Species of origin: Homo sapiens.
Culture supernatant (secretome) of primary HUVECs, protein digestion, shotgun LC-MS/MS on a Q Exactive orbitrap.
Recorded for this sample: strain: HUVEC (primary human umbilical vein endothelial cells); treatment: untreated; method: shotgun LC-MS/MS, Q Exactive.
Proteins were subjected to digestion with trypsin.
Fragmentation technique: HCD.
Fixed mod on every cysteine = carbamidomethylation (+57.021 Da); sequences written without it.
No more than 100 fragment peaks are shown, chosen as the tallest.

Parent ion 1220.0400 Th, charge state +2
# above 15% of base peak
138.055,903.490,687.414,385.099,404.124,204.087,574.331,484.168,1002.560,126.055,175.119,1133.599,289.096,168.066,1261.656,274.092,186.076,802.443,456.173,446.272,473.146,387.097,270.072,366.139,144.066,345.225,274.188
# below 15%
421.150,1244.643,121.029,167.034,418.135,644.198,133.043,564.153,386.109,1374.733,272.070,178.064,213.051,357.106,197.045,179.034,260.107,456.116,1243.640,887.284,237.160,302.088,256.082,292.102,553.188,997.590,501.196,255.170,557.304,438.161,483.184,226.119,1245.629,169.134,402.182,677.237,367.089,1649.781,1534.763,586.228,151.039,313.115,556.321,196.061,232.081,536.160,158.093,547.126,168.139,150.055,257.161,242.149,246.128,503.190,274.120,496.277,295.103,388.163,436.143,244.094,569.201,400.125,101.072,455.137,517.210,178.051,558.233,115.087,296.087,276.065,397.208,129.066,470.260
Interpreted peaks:
m/z 175.119: y(1)+ +R
m/z 274.188: y(2)+ +V
m/z 345.225: y(3)+ +A
m/z 446.272: y(4)+ +T
m/z 574.331: y(5)+ +Q
m/z 687.414: y(6)+ +I
m/z 802.443: y(7)+ +D
m/z 903.490: y(8)+ +T
m/z 1002.560: y(9)+ +V
m/z 1133.599: y(10)+ +M
m/z 1261.656: y(11)+ +Q
m/z 1374.733: y(12)+ +I
m/z 1534.763: y(13)+ +C
m/z 501.196: b(5)+
m/z 158.093: y(1)-NH3+
m/z 257.161: y(2)-NH3+
m/z 556.321: y(5)-H2O+
m/z 557.304: y(5)-NH3+
m/z 1243.640: y(11)-H2O+
m/z 213.051: b(2)-NH3+
m/z 270.072: b(3)-NH3+
m/z 385.099: b(4)-NH3+
m/z 483.184: b(5)-H2O+
m/z 484.168: b(5)-NH3+
m/z 644.198: b(6)-NH3+
m/z 887.284: b(8)-NH3+
m/z 242.149: IQ internal
m/z 244.094: QD internal
m/z 246.128: CI-CO internal
m/z 260.107: VC internal
m/z 274.120: CI internal
m/z 276.065: DC internal
m/z 289.096: CQ internal
m/z 388.163: VCQ internal
m/z 402.182: CIQ internal
m/z 404.124: CQD internal
m/z 503.190: DVCQ internal
m/z 517.210: QDCI internal
m/z 564.153: CQDC internal
m/z 101.072: Q immonium
m/z 133.043: C(cam) immonium
m/z 1244.643: y(11)-H2O+ M+1
ID: DNGDVCQDCIQMVTDIQTAVR as its M+1 isotope, 0.80; or DNGDVCQ(+0.98)DCIQMVTDIQTAVR, 0.10
Protein match: Prosaposin (PSAP, P07602)